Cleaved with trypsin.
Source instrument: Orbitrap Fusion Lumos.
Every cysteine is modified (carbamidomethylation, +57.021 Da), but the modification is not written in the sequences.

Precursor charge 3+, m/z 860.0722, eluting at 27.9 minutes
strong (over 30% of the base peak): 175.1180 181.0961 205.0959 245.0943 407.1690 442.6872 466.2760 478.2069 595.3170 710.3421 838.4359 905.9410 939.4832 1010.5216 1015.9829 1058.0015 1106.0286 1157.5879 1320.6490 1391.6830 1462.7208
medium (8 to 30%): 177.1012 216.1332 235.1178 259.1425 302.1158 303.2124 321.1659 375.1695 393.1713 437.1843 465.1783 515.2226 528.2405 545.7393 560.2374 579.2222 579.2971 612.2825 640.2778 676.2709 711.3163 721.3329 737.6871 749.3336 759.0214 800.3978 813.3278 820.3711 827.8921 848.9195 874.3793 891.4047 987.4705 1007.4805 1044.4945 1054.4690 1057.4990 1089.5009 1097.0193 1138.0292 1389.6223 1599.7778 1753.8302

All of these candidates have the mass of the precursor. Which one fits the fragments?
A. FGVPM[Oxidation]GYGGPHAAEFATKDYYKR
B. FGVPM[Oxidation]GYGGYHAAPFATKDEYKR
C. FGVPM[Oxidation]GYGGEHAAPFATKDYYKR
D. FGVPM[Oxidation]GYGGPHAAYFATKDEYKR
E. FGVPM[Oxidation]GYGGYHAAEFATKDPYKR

Result: D, FGVPM[Oxidation]GYGGPHAAYFATKDEYKR. The counts of b and y ions that match are 15 for A, 19 for B, 10 for C, 24 for D and 10 for E.

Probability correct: 0.99
Fragment annotation:
ion	m/z
y1	175.1180
a2	177.1012
b2	205.0959
internal PH	235.1178
internal PM[Oxidation]	245.0943
internal PM[Oxidation]G	302.1158
y2	303.2124
internal PM[Oxidation]GY	465.1783
y3	466.2760
internal PM[Oxidation]GYGG	579.2222
y9 2+	579.2971
y4	595.3170
y5	710.3421
b14 2+	711.3163
y20 3+	759.0214
y13 2+	800.3978
b16 2+	820.3711
y6	838.4359
y14 2+	848.9195
y16 2+	905.9410
y7	939.4832
y17 2+	987.4705
y8	1010.5216
y18 2+	1015.9829
y19-CH4SO 2+	1057.4990
y19-CH4SO 2+ isotope	1058.0015
y19 2+	1089.5009
y20-CH4SO 2+	1106.0286
y20 2+	1138.0292
y9	1157.5879
y10	1320.6490
y11	1391.6830
y12	1462.7208
y13	1599.7778